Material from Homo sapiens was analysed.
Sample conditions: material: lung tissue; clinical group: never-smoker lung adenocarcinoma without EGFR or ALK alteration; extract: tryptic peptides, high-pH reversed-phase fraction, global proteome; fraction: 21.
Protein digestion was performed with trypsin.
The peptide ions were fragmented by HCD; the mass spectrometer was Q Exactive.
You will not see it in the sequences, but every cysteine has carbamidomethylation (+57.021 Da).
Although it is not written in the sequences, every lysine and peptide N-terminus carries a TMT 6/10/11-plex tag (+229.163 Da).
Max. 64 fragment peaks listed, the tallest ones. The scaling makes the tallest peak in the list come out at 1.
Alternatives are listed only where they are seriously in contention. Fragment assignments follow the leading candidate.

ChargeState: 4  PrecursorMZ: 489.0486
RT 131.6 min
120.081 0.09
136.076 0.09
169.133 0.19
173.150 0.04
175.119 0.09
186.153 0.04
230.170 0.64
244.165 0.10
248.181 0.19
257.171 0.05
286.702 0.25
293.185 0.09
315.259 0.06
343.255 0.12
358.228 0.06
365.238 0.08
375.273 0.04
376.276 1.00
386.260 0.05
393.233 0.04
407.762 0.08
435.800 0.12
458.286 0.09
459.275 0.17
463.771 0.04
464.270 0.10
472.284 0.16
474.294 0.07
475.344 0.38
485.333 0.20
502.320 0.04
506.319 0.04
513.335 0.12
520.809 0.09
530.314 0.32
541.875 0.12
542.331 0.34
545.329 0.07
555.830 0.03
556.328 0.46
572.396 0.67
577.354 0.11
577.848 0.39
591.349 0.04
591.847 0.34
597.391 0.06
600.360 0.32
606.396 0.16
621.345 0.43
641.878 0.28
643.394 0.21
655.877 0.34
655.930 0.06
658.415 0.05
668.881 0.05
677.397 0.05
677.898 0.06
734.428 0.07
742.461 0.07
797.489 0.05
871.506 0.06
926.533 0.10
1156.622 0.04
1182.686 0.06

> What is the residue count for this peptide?
14 residues in total.

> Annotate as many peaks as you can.
230.170,tag ion
286.702,y(3)^2
315.259,a(1)
343.255,b(1)
376.276,y(1)
407.762,b(5)^2
463.771,b(6)-NH3^2
472.284,b(6)^2
474.294,b(2)
475.344,y(2)
520.809,b(7)^2
545.329,b(3)
556.328,b(8)^2
572.396,y(3)
591.847,b(9)^2
655.877,b(10)^2
658.415,b(4)
797.489,b(5)-NH3
926.533,b(6)-NH3
1182.686,b(9)

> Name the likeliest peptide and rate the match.
LMALREPAAQAPVK [firm]

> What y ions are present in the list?
y1, y2 and y3.

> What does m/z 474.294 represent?
Assignment for m/z 474.294: b(2), i.e. the first 2 residues (LM), charge 1+.

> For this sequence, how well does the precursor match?
The calculated value is m/z 489.0484, and the resulting error is +0.3 ppm.

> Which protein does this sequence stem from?
Immunoglobulin delta heavy chain (P0DOX3), residues 390 to 403; the same sequence is also encoded elsewhere (other genes: 1).